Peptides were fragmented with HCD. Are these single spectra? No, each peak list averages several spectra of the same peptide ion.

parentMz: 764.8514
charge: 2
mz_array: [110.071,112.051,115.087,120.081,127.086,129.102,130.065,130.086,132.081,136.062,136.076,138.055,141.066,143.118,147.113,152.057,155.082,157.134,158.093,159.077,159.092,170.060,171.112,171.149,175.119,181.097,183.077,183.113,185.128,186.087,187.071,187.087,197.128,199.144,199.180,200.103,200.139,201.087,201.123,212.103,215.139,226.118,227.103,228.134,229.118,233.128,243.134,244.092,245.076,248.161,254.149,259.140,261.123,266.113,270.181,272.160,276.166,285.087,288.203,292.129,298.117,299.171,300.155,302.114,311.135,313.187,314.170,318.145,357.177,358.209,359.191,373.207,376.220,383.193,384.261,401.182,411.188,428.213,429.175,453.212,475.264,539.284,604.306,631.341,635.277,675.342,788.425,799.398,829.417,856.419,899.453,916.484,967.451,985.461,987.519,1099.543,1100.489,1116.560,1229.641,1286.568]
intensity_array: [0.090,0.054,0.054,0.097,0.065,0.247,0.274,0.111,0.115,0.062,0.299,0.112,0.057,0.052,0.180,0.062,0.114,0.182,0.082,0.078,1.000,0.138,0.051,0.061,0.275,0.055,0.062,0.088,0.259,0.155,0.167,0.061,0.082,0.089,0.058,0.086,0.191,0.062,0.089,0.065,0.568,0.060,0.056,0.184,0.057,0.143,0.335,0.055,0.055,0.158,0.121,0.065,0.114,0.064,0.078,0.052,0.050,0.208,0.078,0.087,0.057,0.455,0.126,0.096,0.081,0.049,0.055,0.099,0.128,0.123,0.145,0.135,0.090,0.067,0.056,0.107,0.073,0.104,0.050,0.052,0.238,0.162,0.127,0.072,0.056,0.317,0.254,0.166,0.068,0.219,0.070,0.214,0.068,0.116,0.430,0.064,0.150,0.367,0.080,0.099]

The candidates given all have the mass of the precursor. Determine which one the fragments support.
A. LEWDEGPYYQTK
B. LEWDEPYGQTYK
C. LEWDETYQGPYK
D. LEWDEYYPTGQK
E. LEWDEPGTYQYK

Choose A, LEWDEGPYYQTK. Matched fragment ions of the b and y series: 10 for A, 7 for B, 6 for C, 6 for D and 6 for E.

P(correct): 0.99
Ion assignments:
y1-H2O: 129.10
y1-NH3: 130.09
Imm-Y: 136.08
y1: 147.11
Imm-W: 159.09
a2: 215.14
b2: 243.13
y2: 248.16
int. GPY: 318.15
y3-H2O: 358.21
y3-NH3: 359.19
y3: 376.22
y4: 539.28
y10-NH3 2+: 635.28
y6: 799.40
y7: 856.42
y8-H2O: 967.45
y8: 985.46
y9: 1100.49
y10: 1286.57